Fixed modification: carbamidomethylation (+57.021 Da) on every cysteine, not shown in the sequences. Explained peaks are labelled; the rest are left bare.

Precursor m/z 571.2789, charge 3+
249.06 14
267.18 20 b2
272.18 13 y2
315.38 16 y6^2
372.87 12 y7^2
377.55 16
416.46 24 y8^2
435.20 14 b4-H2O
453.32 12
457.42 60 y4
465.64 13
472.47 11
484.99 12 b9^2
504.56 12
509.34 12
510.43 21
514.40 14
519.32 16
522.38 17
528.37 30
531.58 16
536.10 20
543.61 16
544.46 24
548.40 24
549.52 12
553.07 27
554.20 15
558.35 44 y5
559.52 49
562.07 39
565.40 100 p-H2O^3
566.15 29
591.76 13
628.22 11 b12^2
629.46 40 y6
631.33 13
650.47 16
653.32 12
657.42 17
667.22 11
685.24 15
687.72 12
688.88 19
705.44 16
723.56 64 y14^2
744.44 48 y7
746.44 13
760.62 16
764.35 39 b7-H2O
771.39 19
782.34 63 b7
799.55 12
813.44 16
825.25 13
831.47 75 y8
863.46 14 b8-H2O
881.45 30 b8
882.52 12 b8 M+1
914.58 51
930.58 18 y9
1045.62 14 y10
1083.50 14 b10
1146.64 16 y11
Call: EHADITDVSDATGKPR [0.99]
PTMs: none
Calculated mass: 1710.8173 Da
Backbone bonds with an ion: 10 of 15
Order not shown by the fragments: E1-H2, A3-I5, G13-K14, P15-R16

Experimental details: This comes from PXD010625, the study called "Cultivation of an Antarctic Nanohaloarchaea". The sample: run type: fraction series; organism: Candidatus Nanohaloarchaeum antarcticus with Halorubrum lacusprofundi (enrichment co-culture); material: cells (whole cell protein extract); extract: SDS-PAGE gel slice, in-gel trypsin digest; fraction: gel slice below 52 kDa. Protein digestion was performed with trypsin. MS used: Orbitrap Fusion Lumos. Fragment m/z values are accurate only to about 0.5.